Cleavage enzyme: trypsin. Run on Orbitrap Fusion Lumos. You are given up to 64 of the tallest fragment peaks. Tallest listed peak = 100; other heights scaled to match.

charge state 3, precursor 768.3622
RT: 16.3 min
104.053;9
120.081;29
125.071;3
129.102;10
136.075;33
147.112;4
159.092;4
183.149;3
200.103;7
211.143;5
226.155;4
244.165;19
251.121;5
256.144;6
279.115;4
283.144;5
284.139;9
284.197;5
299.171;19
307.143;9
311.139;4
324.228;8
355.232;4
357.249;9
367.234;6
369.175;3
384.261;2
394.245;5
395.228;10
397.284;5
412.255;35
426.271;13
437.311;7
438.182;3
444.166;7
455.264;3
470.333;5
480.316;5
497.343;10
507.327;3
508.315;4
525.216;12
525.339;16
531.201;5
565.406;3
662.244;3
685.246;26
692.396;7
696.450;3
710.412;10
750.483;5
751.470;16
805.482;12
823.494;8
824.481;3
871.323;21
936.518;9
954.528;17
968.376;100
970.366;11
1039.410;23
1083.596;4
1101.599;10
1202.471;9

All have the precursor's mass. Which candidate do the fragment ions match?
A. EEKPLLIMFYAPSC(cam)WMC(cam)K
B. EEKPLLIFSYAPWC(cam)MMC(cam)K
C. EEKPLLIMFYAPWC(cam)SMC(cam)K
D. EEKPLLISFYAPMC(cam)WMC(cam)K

Choose C, EEKPLLIMFYAPWC(cam)SMC(cam)K.

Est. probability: 99%
Peaks accounted for:
* 104.053 = Imm-M
* 120.081 = Imm-F
* 129.102 = y1-H2O
* 136.075 = Imm-Y
* 147.112 = y1
* 159.092 = Imm-W
* 183.149 = PL-CO internal
* 211.143 = PL internal
* 226.155 = KP internal
* 251.121 = MF-CO internal
* 256.144 = PW-CO internal
* 279.115 = MF internal
* 283.144 = FY-CO internal
* 284.139 = PW internal
* 299.171 = b5^2
* 307.143 = y2
* 311.139 = FY internal
* 324.228 = PLL internal
* 369.175 = b3-H2O
* 412.255 = b7^2
* 437.311 = PLLI internal
* 438.182 = y3
* 444.166 = PWC(cam) internal
* 525.216 = y4
* 531.201 = PWC(cam)S internal
* 662.244 = PWC(cam)SM internal
* 685.246 = y5
* 692.396 = b6-H2O
* 710.412 = b6
* 805.482 = b7-H2O
* 823.494 = b7
* 871.323 = y6
* 936.518 = b8-H2O
* 954.528 = b8
* 968.376 = y7
* 1039.410 = y8
* 1083.596 = b9-H2O
* 1101.599 = b9
* 1202.471 = y9